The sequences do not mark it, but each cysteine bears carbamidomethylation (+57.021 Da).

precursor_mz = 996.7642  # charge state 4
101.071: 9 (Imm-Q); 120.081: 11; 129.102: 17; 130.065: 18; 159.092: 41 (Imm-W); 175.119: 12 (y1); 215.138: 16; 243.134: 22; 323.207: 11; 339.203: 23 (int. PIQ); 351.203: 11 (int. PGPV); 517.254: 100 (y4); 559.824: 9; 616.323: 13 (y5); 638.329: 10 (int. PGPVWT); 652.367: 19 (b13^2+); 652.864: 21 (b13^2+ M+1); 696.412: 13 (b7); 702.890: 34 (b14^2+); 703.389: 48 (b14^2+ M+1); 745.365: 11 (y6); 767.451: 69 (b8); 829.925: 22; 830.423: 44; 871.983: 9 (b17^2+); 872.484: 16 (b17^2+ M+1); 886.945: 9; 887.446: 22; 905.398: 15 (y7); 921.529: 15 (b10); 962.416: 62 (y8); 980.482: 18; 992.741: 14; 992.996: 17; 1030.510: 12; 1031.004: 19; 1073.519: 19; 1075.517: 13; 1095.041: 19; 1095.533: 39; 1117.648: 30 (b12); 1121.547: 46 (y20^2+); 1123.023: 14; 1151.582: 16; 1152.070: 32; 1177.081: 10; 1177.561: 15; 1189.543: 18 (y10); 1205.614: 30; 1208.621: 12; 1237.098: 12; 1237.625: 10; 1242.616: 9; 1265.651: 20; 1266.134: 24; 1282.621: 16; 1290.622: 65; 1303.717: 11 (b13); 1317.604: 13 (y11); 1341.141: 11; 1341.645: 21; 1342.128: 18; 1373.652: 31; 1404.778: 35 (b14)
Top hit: GIRVNGVAPGPVWTPIQPASKPAEMIQNLGCEVPMNR - high, 90%
Modified residues: only the fixed ones; Molecular formula: C174H283N51O50S3; Cleavages seen: 15 of 36; Residues whose order the peaks leave open: G1-V7, P9-G10, P11-V12, P15-Q17, P18-I26, N28-L29, P34-N36

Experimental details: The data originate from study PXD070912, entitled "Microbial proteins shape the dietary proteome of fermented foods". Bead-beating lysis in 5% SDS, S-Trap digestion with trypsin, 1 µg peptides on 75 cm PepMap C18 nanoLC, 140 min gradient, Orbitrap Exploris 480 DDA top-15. Experimental condition: material: tempeh; extract: SDS lysate, S-Trap tryptic peptides. The digestion used trypsin. Acquisition details: instrument Orbitrap Exploris 480, fragmentation HCD.